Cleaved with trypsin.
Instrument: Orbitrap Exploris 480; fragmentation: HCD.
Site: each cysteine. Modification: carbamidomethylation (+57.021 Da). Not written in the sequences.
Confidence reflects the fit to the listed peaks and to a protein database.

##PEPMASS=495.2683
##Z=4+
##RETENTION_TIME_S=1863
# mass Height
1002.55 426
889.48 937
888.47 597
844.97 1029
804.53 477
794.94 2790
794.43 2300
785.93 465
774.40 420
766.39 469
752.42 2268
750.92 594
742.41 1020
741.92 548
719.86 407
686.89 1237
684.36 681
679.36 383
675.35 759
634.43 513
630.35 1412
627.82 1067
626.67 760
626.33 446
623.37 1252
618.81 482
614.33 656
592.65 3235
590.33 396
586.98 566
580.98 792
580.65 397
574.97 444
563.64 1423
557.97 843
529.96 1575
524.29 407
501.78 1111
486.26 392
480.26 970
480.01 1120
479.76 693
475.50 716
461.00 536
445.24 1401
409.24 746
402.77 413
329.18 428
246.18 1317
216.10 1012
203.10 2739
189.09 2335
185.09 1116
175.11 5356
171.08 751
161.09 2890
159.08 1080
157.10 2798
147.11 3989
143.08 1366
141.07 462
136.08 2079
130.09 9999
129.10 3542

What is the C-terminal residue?
K (lysine).

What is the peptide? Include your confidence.
TTSTSQLKEIHETLYVK
Conf.: confident
Not ruled out: -

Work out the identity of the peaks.
y1-H2O	129.10
y1-NH3	130.09
imm(Y)	136.08
y1	147.11
internal-TS-CO	161.09
internal-TS-H2O	171.08
a2	175.11
b2-H2O	185.09
internal-TS	189.09
b2	203.10
internal-SQ	216.10
y2	246.18
internal-SQL	329.18
y3	409.24
y7++	445.24
y8++	501.78
y13+++	529.96
y14+++	563.64
y15+++	592.65
y5	623.37
y16+++	626.33
y16+++ iso1	626.67
y10++	630.35
y11++	686.89
b13-H2O++	719.86
y12-H2O++	741.92
y12-NH3++	742.41
y12++	750.92
y6	752.42
y13-NH3++	785.93
y13++	794.43
y13++ iso1	794.94
y14++	844.97
y15++	888.47
y7	889.48
y8	1002.55

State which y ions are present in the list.
y1, y2, y3, y5, y6, y7, y8, y10, y11, y12, y13, y14, y15 and y16.